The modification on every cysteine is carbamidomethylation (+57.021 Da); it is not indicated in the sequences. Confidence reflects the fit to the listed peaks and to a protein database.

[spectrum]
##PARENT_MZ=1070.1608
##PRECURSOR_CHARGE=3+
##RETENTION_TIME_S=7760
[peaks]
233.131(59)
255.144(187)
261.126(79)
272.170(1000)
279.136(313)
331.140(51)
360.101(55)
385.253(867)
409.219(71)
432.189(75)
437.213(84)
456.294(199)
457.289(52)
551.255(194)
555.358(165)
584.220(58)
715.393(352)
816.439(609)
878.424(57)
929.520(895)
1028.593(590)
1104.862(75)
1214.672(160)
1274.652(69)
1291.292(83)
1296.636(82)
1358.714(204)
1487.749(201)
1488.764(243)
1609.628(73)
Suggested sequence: GDVDQSDGSFLDDEQIESGWVLTCVALPR
How sure: strong, 90%
Other possibilities: none close
Mods: only the fixed ones | Calculated mass: 3207.4666 Da | Error: -1.9 ppm | Bonds covered: 11 of 28 | From protein: Ferredoxin (LOC100305932, C6SX81) | Position in protein: 102-130 | Taxon: Glycine max | Order taken from the database: G1-I16, S18-G19, P28-R29
Explained peaks: 272.170 y2, 929.520 y8, 385.253 y3, 816.439 y7, 1028.593 y9, 715.393 y6, 1488.764 y13 M+1, 1358.714 y12, 1487.749 y13, 456.294 y4, 255.144 y2-NH3, 555.358 y5, 1214.672 y10, 432.189 internal TCVA, 584.220 b6-H2O, 360.101 internal DDE, 331.140 internal SGW

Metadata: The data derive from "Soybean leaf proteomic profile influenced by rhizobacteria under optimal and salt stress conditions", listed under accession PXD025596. Material from Glycine max was analysed. Recorded for this sample: material: leaf; setting: growth chamber, vermiculite; time: 28 days after planting. Digestion enzyme: trypsin. The mass spectrometer was Q Exactive HF.